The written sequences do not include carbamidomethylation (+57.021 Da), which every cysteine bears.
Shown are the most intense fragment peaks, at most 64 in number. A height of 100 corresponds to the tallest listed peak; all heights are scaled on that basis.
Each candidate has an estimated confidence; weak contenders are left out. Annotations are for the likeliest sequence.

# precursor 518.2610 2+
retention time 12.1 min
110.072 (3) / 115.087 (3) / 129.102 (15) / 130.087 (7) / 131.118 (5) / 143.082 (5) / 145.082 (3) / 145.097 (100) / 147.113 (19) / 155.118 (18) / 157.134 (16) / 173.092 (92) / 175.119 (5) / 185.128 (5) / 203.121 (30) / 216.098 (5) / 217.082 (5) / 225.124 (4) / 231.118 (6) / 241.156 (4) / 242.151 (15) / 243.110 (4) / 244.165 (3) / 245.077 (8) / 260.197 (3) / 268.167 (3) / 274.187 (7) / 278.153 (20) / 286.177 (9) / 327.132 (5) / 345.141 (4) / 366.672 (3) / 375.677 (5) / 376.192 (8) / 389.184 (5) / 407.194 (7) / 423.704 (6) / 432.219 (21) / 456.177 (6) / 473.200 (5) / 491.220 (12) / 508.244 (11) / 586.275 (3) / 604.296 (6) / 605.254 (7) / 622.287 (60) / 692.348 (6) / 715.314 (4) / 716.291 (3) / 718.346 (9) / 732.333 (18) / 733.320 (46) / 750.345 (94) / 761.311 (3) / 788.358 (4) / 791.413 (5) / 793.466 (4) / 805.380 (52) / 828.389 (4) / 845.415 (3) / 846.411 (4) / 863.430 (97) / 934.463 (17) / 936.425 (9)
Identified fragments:
* 147.113 = y1
* 278.153 = y2
* 407.194 = y3
* 508.244 = y4
* 622.287 = y5
* 750.345 = y6
* 375.677 = y6++
* 863.430 = y7
* 432.219 = y7++
* 934.463 = y8
* 173.092 = b2
* 286.177 = b3
* 129.102 = y1-H2O
* 130.087 = y1-NH3
* 389.184 = y3-H2O
* 491.220 = y4-NH3
* 732.333 = y6-H2O
* 733.320 = y6-NH3
* 366.672 = y6-H2O++
* 845.415 = y7-H2O
* 846.411 = y7-NH3
* 423.704 = y7-NH3++
* 268.167 = b3-H2O
* 145.097 = a2
* 157.134 = int. AI-CO
* 185.128 = int. AI
* 216.098 = int. NT
* 242.151 = int. IQ
* 243.110 = int. QN
* 327.132 = int. NTE-H2O
* 345.141 = int. NTE
* 473.200 = int. QNTE
Likeliest peptide: TAIQNTEMK
Est. probability: 0.99
Close rivals: none close
Mods: none
Molecular formula: C42H74N12O16S
Share of listed intensity explained: 75%
Bonds covered: 8 of 8
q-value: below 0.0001
Protein: Utrophin (Utrn, E9Q6R7)
Position in protein: 708-716
Neutral mass: 1034.507 Da
Residues whose order the peaks leave open: none
Likely interfering peptide: VMSNLDSNR [z=2] - y1 175.119, b2 231.118, y3 376.192, y6 718.346, y7 805.380, y8 936.425

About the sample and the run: The material is from Mus musculus. The study asks how loss of TNFα in muscle affects myoblast differentiation and which proteins in the TNFα pathway change. Primary myoblasts from floxed control and TNFα conditional knockout mice were differentiated for 2 days, and their nuclear and cytoplasmic proteins were profiled separately. Nuclear/cytoplasmic protein kit extraction, sonication, acetone precipitation, trypsin digestion, DTT/IAA; nanoLC (EASY-nLC 1200, 25 cm C18, 90 min gradient) on Orbitrap Exploris 480 with FAIMS (-45/-65 V), DDA top-25 HCD. Conditions of this sample: material: primary myoblasts; genotype: floxed control (Tnf flox); time: 2 days differentiation; extract: nuclear protein fraction. Proteins were proteolysed with trypsin. The mass spectrometer used was Orbitrap Exploris 480, with HCD as the fragmentation method.